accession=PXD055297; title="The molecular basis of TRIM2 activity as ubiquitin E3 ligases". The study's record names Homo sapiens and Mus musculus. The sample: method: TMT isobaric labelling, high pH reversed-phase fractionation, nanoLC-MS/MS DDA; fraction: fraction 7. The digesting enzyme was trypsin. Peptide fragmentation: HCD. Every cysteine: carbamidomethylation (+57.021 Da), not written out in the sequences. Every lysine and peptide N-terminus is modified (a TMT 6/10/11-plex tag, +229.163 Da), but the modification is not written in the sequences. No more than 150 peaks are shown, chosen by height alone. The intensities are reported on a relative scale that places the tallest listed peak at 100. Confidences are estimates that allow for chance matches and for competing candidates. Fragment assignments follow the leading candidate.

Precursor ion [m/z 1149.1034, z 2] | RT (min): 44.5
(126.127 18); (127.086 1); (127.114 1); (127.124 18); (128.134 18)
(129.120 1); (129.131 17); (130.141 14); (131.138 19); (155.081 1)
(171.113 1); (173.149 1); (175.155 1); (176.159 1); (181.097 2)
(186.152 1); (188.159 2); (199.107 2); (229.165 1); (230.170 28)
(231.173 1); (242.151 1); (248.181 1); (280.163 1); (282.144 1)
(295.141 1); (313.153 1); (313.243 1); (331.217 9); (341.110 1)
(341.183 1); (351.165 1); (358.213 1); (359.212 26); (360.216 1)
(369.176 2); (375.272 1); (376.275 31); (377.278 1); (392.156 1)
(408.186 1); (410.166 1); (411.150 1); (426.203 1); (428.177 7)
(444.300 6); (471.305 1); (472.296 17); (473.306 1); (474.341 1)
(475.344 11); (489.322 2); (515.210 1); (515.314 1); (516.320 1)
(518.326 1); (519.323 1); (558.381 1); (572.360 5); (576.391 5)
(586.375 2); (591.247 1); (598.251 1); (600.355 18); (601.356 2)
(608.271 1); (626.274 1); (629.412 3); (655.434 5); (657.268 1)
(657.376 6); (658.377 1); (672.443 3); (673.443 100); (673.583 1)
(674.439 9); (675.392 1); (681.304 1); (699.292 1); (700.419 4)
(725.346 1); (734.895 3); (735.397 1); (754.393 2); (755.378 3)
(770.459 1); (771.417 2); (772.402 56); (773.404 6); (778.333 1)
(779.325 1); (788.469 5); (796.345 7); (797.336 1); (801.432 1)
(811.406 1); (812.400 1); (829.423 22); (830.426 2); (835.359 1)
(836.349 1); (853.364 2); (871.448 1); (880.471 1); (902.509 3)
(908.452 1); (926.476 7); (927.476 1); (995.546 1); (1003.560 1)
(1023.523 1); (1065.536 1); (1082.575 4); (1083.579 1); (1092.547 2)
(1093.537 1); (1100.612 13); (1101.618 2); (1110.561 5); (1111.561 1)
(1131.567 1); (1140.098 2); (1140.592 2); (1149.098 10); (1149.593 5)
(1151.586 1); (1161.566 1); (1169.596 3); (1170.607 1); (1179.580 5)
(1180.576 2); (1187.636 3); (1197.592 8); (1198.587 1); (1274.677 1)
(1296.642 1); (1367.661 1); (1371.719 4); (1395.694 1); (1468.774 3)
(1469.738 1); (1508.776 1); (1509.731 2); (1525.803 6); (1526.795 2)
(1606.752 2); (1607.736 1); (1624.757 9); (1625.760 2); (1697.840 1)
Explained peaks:
- y1+, 376.275
- y2+, 475.344
- y3+, 576.391
- y4+, 673.443
- y5+, 788.469
- y6+, 902.509
- y7+, 1003.560
- y8+, 1100.612
- y9+, 1187.636
- y10+, 1274.677
- y11+, 1371.719
- y12+, 1468.774
- y12++, 734.895
- y13+, 1525.803
- y15+, 1697.840
- b1+, 359.212
- b2+, 472.296
- b3+, 600.355
- b4+, 657.376
- b5+, 772.402
- b6+, 829.423
- b7+, 926.476
- b8+, 1023.523
- b9+, 1110.561
- b10+, 1197.592
- b12+, 1395.694
- b13+, 1509.731
- b14+, 1624.757
- y3-H2O+, 558.381
- y4-H2O+, 655.434
- y5-H2O+, 770.459
- y13-NH3+, 1508.776
- b5-H2O+, 754.393
- b5-NH3+, 755.378
- b6-H2O+, 811.406
- b6-NH3+, 812.400
- b9-H2O+, 1092.547
- b9-NH3+, 1093.537
- b10-H2O+, 1179.580
- b14-H2O+, 1606.752
- b14-NH3+, 1607.736
- a1+, 331.217
- a2+, 444.300
- a3+, 572.360
- a6+, 801.432
- a10+, 1169.596
- prec-H2O++, 1140.098
- prec++, 1149.098
- int(GP-CO), 127.086
- int(GP), 155.081
- int(PT-CO), 171.113
- int(PT-H2O), 181.097
- int(PT), 199.107
- int(LQ), 242.151
- int(PPS), 282.144
- int(PPSS), 369.176
- int(PTND), 428.177
- int(PTNDPT), 626.274
- whole tag, 230.170
- tag reporter, 126.127
- tag reporter, 127.124
- tag reporter, 128.134
- tag reporter, 129.131
- tag reporter, 130.141
- tag reporter, 131.138
- whole tag isotope, 231.173
- b1+ isotope, 360.216
- y1+ isotope, 377.278
- b3+ isotope, 601.356
- b4+ isotope, 658.377
- y12++ isotope, 735.397
- b5+ isotope, 773.404
- b6+ isotope, 830.426
- b7+ isotope, 927.476
- y8+ isotope, 1101.618
- b9+ isotope, 1111.561
- prec-H2O++ isotope, 1140.592
- prec++ isotope, 1149.593
- a10+ isotope, 1170.607
- b10-H2O+ isotope, 1180.576
- b10+ isotope, 1198.587
- y13+ isotope, 1526.795
- b14+ isotope, 1625.760
Rank 1: ELQGDGPPSSPTNDPTVK
Estimated probability: 0.99
Modified residues: only the fixed ones
Backbone bonds with an ion: 17 of 17
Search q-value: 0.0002
Observed mass: 2296.192 Da